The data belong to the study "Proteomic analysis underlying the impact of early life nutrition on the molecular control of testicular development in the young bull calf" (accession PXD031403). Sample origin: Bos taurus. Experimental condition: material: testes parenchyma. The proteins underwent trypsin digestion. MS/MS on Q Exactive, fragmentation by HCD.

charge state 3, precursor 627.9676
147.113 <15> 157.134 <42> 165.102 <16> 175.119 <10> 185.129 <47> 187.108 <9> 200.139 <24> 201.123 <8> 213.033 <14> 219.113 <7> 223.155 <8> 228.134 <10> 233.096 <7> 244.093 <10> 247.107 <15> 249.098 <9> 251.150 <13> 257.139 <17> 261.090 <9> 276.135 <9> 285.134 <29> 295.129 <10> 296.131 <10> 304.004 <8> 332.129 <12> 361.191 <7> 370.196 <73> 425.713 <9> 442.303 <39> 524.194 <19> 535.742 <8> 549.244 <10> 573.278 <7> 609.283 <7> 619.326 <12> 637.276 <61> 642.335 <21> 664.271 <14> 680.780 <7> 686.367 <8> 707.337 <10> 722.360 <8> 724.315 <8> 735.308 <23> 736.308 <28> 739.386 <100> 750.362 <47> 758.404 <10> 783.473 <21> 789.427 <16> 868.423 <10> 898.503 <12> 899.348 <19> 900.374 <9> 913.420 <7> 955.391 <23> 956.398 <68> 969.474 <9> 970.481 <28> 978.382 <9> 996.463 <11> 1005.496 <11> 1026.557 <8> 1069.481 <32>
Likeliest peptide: (-17.03)-QHM(+15.99)QLLYTEPGATHTR, firm, 99%
PTMs: cyclisation to pyroglutamate on the N-terminus and oxidation on M3
Molecular formula: C81H124N24O26S
Calculated mass: 1880.8839 Da
Bond coverage: 9 of 15
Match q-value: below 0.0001
Source protein: Collagen type XVIII alpha 1 chain (COL18A1, F1N6W9)
Organism: Bos taurus
Measured neutral mass: 1880.881 Da
Assignments:
739.386,y7
370.196,y7²⁺
637.276,b5
750.362,b6
642.335,y6
524.194,b4
996.463,b8-H2O
175.119,y1
868.423,y8
969.474,y9
249.098,b2
425.713,y8-H2O²⁺
686.367,b6-CH4SO
722.360,y7-NH3
913.420,b7
609.283,a5
573.278,b5-CH4SO
361.191,y7-H2O²⁺
Apparently also in the isolation window: ALLGYADNQC(+57.02)K, charge 2, m/z 626.80; its peaks: y1 147.113, b2 185.129, y4 549.244, y5 664.271, y6 735.308, y8 955.391